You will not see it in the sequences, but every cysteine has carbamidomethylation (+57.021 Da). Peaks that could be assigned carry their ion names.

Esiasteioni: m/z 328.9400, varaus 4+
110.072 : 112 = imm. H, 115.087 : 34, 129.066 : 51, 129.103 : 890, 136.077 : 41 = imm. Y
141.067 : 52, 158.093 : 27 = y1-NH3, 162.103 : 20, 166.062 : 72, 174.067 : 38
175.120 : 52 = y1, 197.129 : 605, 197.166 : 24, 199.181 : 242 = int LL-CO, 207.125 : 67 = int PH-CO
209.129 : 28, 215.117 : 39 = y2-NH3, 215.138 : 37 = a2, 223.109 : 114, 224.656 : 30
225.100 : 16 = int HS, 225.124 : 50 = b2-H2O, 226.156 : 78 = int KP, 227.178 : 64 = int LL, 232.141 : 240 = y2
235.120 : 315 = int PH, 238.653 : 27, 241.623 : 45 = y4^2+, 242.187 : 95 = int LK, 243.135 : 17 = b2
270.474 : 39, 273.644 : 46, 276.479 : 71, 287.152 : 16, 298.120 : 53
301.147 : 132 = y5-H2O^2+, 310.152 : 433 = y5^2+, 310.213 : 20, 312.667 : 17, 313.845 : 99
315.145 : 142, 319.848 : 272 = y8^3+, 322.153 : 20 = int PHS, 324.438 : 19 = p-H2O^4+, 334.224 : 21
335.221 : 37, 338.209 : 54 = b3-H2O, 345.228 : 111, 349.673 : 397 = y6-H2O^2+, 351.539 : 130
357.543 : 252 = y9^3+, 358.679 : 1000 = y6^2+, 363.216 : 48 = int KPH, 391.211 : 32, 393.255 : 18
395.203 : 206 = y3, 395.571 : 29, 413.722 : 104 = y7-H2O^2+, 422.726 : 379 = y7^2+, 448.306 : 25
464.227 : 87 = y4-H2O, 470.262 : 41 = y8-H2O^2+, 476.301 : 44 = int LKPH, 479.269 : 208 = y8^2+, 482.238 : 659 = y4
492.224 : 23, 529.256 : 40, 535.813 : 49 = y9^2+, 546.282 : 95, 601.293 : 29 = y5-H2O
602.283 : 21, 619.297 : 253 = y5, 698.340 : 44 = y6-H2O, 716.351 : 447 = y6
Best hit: ELLLKPHSYGR (0.99)
Elemental formula: C60H97N17O16
Taxon: Homo sapiens
Neutral mass: 1311.731 Da
Order not fixed by the main ion series: E1-L2

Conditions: Organism(s): Homo sapiens. For digestion, trypsin was used. How were the ions fragmented? By HCD.